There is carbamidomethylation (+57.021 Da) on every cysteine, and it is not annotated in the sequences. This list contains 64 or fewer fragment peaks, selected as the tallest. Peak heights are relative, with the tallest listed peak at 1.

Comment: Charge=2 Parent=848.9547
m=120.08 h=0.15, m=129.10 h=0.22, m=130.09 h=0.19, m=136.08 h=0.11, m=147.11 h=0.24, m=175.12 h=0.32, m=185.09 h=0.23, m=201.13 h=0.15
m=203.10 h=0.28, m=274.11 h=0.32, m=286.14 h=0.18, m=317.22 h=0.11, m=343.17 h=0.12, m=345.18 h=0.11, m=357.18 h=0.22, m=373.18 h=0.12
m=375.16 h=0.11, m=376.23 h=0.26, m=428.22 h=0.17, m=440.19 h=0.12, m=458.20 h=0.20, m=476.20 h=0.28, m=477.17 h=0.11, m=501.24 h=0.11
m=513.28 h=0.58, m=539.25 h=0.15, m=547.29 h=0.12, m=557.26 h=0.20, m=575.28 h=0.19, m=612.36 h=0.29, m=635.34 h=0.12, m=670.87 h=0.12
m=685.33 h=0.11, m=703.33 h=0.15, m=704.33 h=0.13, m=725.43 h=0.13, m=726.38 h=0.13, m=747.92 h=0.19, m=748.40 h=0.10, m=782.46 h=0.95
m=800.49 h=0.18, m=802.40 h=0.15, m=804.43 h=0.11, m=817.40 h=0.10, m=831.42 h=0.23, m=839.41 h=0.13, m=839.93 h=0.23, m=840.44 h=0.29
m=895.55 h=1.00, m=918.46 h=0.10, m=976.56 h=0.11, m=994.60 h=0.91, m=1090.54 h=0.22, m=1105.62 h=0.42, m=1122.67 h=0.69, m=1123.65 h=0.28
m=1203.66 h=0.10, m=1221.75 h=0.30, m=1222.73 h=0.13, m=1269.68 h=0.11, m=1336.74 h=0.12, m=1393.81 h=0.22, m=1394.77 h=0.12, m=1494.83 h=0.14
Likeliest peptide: DLQAFQGHGAGNLAGLK
Estimated confidence: moderate
Precursor neutral mass: 1695.895 Da
Fragment assignments:
m/z 120.08: imm F
m/z 129.10: y1-18
m/z 130.09: y1-17
m/z 147.11: y1
m/z 201.13: a2
m/z 317.22: y3
m/z 357.18: b3
m/z 428.22: b4
m/z 547.29: a5
m/z 557.26: b5-18
m/z 575.28: b5
m/z 635.34: y13(2+)
m/z 670.87: y14(2+)
m/z 685.33: b6-18
m/z 703.33: b6
m/z 726.38: y15-17(2+)
m/z 800.49: y9
m/z 839.93: p-18(2+)
m/z 840.44: p-17(2+)
m/z 1269.68: y13

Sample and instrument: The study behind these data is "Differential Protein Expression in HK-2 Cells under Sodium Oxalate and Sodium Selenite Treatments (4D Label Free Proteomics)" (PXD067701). The biological material was derived from Homo sapiens. The sample: strain: HK-2; material: cells; treatment: sodium oxalate. The digestion used trypsin. Recorded with HCD fragmentation (instrument: Q Exactive).